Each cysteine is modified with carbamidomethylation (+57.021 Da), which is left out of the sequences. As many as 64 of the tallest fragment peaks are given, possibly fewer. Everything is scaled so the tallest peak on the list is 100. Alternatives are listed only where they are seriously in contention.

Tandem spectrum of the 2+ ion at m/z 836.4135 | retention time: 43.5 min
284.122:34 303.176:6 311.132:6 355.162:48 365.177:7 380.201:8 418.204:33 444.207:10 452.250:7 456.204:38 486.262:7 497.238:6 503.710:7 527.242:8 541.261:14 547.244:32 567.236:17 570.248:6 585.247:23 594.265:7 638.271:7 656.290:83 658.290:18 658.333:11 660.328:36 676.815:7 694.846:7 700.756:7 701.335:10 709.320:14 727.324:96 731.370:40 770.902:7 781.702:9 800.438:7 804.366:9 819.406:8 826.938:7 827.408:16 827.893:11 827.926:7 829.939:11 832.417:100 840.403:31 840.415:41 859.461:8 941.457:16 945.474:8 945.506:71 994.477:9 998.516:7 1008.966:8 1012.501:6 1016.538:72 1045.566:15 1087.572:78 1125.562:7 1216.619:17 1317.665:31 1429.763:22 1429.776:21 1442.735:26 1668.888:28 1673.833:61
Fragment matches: 284.122 = b3; 303.176 = y3; 355.162 = b4; 418.204 = y4; 456.204 = b5; 541.261 = internal PAATEA; 547.244 = y5; 567.236 = b6-H2O; 585.247 = b6; 638.271 = b7-H2O; 656.290 = b7; 660.328 = y6; 694.846 = y14 2+; 709.320 = b8-H2O; 727.324 = b8; 731.370 = y7; 827.408 = parent-H2O 2+; 827.893 = parent-NH3 2+; 832.417 = y8; 840.415 = b9; 941.457 = b10; 945.506 = y9; 994.477 = b11-H2O; 998.516 = y10-H2O; 1012.501 = b11; 1016.538 = y10; 1087.572 = y11; 1125.562 = b12; 1216.619 = y12; 1317.665 = y13; 1442.735 = y15-NH3
What it could be:
1. DPAATEAALTALEDGAR	99%
Precursor error: +0.8 ppm; Bond coverage: 12 of 16; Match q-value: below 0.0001; Neutral mass: 1670.812 Da

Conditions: Taxonomy: Caulobacter vibrioides NA1000. Experimental condition: strain: NA1000; medium: PYE. enzyme=trypsin. Acquisition was done on timsTOF Pro.